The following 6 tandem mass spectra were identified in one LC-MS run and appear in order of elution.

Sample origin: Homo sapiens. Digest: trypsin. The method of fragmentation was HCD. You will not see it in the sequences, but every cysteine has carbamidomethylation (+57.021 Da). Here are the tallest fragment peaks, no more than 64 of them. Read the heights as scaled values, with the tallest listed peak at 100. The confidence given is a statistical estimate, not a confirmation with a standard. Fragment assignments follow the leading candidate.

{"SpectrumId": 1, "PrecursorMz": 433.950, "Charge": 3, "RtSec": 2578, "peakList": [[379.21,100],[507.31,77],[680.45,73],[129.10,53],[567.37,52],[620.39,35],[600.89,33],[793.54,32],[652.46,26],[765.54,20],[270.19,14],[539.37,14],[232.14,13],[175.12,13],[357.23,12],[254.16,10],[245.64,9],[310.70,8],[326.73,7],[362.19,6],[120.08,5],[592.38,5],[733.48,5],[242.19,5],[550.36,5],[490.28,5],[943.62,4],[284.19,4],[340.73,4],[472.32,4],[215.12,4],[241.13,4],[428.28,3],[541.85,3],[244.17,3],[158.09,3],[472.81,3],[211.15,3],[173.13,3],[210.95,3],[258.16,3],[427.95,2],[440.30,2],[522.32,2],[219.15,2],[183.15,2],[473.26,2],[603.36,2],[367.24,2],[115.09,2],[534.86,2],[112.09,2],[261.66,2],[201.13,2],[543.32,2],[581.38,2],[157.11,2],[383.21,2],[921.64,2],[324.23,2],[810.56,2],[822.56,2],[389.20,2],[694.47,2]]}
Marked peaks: 112.09 immonium R-NH3 | 120.08 immonium F | 157.11 y1-H2O | 158.09 y1-NH3 | 173.13 a2 | 175.12 y1 | 183.15 PL-CO internal | 201.13 b2 | 211.15 PL internal | 215.12 y2-NH3 | 232.14 y2 | 242.19 LK internal | 245.64 y4-NH3(2+) | 254.16 y4(2+) | 258.16 TR internal | 284.19 b5(2+) | 310.70 y5(2+) | 324.23 PLL internal | 340.73 b6(2+) | 357.23 b3 | 362.19 y3-NH3 | 367.24 y6(2+) | 379.21 y3 | 427.95 precursor-H2O(3+) | 428.28 precursor-NH3(3+) | 490.28 y4-NH3 | 507.31 y4 | 534.86 b9(2+) | 539.37 a5 | 541.85 y9-NH3(2+) | 550.36 y9(2+) | 567.37 b5 | 592.38 y10-NH3(2+) | 600.89 y10(2+) | 603.36 y5-NH3 | 620.39 y5 | 652.46 a6 | 680.45 b6 | 733.48 y6 | 765.54 a7 | 793.54 b7 | 921.64 b8 | 943.62 y8
First choice: VTRPLLLKFGR
Match confidence: 99%
Close rivals: n/a
Calculated monoisotopic mass: 1298.8187 Da; Matched intensity: 84%; Organism: Homo sapiens; Order not fixed by the main ion series: P4-L5

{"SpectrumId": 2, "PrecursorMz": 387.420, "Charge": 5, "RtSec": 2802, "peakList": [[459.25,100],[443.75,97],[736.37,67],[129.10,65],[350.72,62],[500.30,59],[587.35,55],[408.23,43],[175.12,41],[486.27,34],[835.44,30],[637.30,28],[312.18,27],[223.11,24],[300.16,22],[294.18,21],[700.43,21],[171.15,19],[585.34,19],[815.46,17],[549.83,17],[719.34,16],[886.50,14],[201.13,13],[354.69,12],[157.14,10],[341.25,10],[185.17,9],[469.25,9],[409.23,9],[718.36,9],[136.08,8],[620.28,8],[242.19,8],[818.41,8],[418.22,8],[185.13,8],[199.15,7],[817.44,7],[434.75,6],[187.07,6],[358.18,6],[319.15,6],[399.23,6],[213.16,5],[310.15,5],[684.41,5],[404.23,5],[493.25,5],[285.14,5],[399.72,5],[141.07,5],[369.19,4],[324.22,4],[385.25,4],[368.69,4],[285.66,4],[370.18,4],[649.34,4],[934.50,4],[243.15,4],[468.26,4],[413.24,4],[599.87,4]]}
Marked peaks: 136.08 immonium Y | 157.14 LA-CO internal | 171.15 VV-CO internal | 175.12 y1 | 185.13 LA internal | 185.17 VL-CO internal | 187.07 AD internal | 199.15 VV internal | 213.16 VL internal | 223.11 a2 | 242.19 LK internal | 243.15 KN internal | 285.14 FH internal | 285.66 y4-NH3(2+) | 294.18 y4(2+) | 300.16 LAD internal | 310.15 b6-H2O(2+) | 312.18 y2 | 319.15 b6(2+) | 350.72 y5(2+) | 358.18 NSGV internal | 368.69 b7(2+) | 399.23 y6-H2O(2+) | 399.72 y6-NH3(2+) | 408.23 y6(2+) | 413.24 KFH internal | 418.22 b8(2+) | 434.75 y7-H2O(2+) | 443.75 y7(2+) | 459.25 y3 | 493.25 b4 | 500.30 y8(2+) | 549.83 y9(2+) | 587.35 y4 | 620.28 b6-NH3 | 637.30 b6 | 700.43 y5 | 718.36 b7-H2O | 719.34 b7-NH3 | 736.37 b7 | 815.46 y6 | 818.41 b8-NH3 | 835.44 b8 | 886.50 y7 | 934.50 b9
First choice: SYKNSGVVVLADLKFHR
Match confidence: 99%
Close rivals: n/a
Calculated monoisotopic mass: 1932.0581 Da; Matched intensity: 81%; Organism: Homo sapiens; Order not fixed by the main ion series: S1-N4, S5-G6

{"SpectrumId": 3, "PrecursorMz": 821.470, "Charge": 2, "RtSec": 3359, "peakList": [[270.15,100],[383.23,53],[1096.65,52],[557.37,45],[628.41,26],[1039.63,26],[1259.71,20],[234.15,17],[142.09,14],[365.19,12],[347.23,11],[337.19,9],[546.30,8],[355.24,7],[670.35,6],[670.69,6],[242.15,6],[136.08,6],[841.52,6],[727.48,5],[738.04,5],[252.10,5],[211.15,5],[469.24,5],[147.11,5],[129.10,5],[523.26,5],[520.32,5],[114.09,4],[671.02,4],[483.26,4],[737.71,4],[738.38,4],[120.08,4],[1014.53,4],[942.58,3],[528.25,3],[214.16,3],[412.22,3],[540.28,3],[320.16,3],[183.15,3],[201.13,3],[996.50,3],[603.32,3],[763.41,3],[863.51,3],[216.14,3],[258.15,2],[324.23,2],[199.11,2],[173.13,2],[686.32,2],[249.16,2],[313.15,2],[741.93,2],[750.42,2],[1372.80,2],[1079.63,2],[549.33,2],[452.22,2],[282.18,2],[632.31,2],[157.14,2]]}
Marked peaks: 114.09 a1 | 129.10 y1-H2O | 136.08 immonium Y | 142.09 b1 | 147.11 y1 | 173.13 IS-CO internal | 183.15 PI-CO internal | 199.11 PT internal | 201.13 IS internal | 211.15 PI internal | 216.14 y2-H2O | 234.15 y2 | 242.15 a2 | 270.15 b2 | 282.18 API internal | 313.15 PTN internal | 324.23 PII internal | 347.23 y3 | 355.24 a3 | 383.23 b3 | 412.22 PTNV internal | 483.26 PTNVA internal | 520.32 y10(2+) | 546.30 b4 | 557.37 y5 | 603.32 b5 | 628.41 y6 | 727.48 y7 | 741.93 y14-H2O(2+) | 841.52 y8 | 942.58 y9 | 1014.53 b9 | 1039.63 y10 | 1096.65 y11 | 1259.71 y12 | 1372.80 y13
First choice: (ac)-VQLYGPTNVAPIISK
Match confidence: 99%
Close rivals: n/a
Calculated monoisotopic mass: 1640.9138 Da; Matched intensity: 81%; Organism: Homo sapiens; Order not fixed by the main ion series: P11-I12

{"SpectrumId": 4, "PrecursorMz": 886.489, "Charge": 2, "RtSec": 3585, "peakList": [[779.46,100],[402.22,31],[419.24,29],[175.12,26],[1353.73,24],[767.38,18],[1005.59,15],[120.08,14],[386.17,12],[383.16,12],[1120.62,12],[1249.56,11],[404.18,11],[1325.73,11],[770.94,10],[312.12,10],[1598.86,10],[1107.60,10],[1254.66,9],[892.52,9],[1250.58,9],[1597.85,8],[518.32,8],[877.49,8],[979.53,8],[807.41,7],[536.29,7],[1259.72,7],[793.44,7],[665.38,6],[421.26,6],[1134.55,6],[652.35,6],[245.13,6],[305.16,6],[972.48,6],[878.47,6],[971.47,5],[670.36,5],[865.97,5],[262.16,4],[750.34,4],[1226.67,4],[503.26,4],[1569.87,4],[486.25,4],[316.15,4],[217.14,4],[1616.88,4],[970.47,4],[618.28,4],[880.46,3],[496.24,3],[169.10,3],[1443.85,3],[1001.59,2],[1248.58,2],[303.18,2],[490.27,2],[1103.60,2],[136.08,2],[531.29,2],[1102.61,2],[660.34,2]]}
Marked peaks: 120.08 immonium F | 175.12 y1 | 305.16 y2-NH3 | 402.22 y3-NH3 | 419.24 y3 | 518.32 y4 | 665.38 y5 | 793.44 y6 | 877.49 precursor-H2O(2+) | 892.52 y7 | 1005.59 y8 | 1102.61 y9-H2O | 1103.60 y9-NH3 | 1107.60 b10 | 1120.62 y9 | 1254.66 b11 | 1259.72 y10-NH3 | 1353.73 b12 | 1597.85 b14 | 1598.86 b14 13C
First choice: GEPVLRDIVQFVPFR
Match confidence: 90%
Close rivals: n/a
Calculated monoisotopic mass: 1770.9781 Da; Matched intensity: 41%; Organism: Homo sapiens; Order not fixed by the main ion series: G1-R6, P13-F14

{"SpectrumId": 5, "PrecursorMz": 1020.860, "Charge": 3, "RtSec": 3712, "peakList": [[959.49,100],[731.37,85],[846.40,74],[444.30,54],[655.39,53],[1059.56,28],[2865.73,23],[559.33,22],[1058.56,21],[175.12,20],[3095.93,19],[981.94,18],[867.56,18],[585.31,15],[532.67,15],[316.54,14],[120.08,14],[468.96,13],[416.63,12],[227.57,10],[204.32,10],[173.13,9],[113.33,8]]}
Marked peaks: 120.08 immonium F | 175.12 y1 | 444.30 y4 | 559.33 y5 | 655.39 b6 | 731.37 y7 | 846.40 y8 | 867.56 b8 | 959.49 y9 | 981.94 y18-H2O(2+) | 1058.56 y10 | 1059.56 y10 13C
First choice: LPMSIIIVGVGNADFTDMQVLDGDDGVLR
Match confidence: 90%
Close rivals: n/a
Calculated monoisotopic mass: 3059.5308 Da; Matched intensity: 77%; Organism: Homo sapiens; Order not fixed by the main ion series: L1-I6, I7-V8, G9-Q19, G23-D24, G26-L28

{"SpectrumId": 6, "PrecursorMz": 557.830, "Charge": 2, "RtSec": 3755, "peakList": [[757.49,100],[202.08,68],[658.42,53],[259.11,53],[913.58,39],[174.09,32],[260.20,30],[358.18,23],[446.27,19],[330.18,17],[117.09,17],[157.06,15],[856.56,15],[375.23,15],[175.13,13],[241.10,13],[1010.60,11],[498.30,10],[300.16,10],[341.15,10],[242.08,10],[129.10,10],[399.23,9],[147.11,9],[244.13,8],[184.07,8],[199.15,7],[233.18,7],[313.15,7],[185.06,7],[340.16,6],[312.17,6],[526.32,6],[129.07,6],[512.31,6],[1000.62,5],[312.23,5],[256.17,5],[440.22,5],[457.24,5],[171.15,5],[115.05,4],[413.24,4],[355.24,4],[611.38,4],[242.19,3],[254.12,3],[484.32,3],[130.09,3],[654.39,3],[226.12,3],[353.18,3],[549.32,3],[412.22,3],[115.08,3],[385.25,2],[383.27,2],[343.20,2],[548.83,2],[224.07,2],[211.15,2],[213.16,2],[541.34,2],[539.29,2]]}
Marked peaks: 129.10 y1-H2O | 130.09 y1-NH3 | 147.11 y1 | 171.15 VV-CO internal | 174.09 a2 | 184.07 b2-H2O | 185.06 b2-NH3 | 199.15 VV internal | 202.08 b2 | 213.16 VL internal | 226.12 SGV-H2O internal | 241.10 b3-H2O | 242.08 b3-NH3 | 242.19 y2-H2O | 244.13 SGV internal | 256.17 GVV internal | 259.11 b3 | 260.20 y2 | 300.16 LAD internal | 330.18 a4 | 340.16 b4-H2O | 341.15 b4-NH3 | 343.20 SGVV internal | 355.24 GVVV internal | 358.18 b4 | 375.23 y3 | 383.27 VVLA internal | 399.23 VLAD internal | 413.24 LADL internal | 440.22 b5-NH3 | 446.27 y4 | 457.24 b5 | 539.29 b6-NH3 | 541.34 y5-H2O | 548.83 precursor-H2O(2+) | 549.32 precursor-NH3(2+) | 658.42 y6 | 757.49 y7 | 856.56 y8 | 913.58 y9 | 1000.62 y10
First choice: NSGVVVLADLK
Match confidence: 99%
Close rivals: n/a
Calculated monoisotopic mass: 1113.6394 Da; Matched intensity: 82%; Organism: Homo sapiens; Order not fixed by the main ion series: V6-L7